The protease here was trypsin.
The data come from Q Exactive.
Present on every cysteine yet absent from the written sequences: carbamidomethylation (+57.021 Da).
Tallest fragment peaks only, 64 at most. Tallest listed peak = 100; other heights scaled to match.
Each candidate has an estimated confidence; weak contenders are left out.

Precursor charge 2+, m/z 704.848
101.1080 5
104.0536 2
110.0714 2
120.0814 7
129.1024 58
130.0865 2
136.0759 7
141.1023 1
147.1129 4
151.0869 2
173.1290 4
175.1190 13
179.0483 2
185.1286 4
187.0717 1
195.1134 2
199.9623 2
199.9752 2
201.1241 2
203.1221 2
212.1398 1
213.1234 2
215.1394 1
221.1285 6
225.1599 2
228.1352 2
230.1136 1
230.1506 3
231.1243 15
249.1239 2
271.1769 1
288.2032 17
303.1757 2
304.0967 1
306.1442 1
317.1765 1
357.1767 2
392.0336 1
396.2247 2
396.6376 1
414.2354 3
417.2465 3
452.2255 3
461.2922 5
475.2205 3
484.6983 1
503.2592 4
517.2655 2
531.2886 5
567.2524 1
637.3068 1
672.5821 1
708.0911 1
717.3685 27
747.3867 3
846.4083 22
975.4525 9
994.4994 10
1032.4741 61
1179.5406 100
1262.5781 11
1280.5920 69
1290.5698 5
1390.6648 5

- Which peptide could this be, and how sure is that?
  KTFGEEWNELR - near certain

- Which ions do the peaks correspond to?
  175.1190 = y1 | 288.2032 = y2 | 417.2465 = y3 | 531.2886 = y4 | 717.3685 = y5 | 846.4083 = y6 | 975.4525 = y7 | 1032.4741 = y8 | 1179.5406 = y9 | 1280.5920 = y10 | 230.1506 = b2 | 271.1769 = y2-NH3 | 1262.5781 = y10-H2O | 212.1398 = b2-H2O | 213.1234 = b2-NH3 | 101.1080 = a1 | 187.0717 = int GE | 221.1285 = int TF-CO | 249.1239 = int TF | 306.1442 = int TFG | 357.1767 = int NEL | 120.0814 = F immonium

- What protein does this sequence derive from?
  Uncharacterized protein (FUT82_10905, A0A0B7GVF9, Treponema phagedenis), residues 48 to 58.

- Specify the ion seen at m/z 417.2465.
  m/z 417.2465 is identified as y3, representing the last 3 residues (ELR), charge 1+.

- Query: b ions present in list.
  b2.